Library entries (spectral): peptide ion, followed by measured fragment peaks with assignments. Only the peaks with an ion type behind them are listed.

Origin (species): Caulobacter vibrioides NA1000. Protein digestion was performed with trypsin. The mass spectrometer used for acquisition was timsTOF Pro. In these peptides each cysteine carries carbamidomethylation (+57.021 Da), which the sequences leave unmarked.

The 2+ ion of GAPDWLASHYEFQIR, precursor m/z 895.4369
399.164	1	int(PDW)
499.229	2	a(5)
512.246	2	int(PDWL)
527.222	3	b(5)
540.270	2	y(8)^2+
563.329	2	y(4)
583.286	3	int(PDWLA)
612.316	3	a(6)
640.305	3	b(6)
692.365	2	y(5)
711.345	2	b(7)
798.382	1	b(8)
855.442	3	y(6)
975.477	2	y(7)-NH3
992.492	1	y(7)
1079.522	3	y(8)
1150.554	3	y(9)
1151.561	4	y(9) isotope
1227.565	1	b(11)
1263.660	3	y(10)
1661.794	21	y(13)
1789.867	100	p
Conf.: high, 99%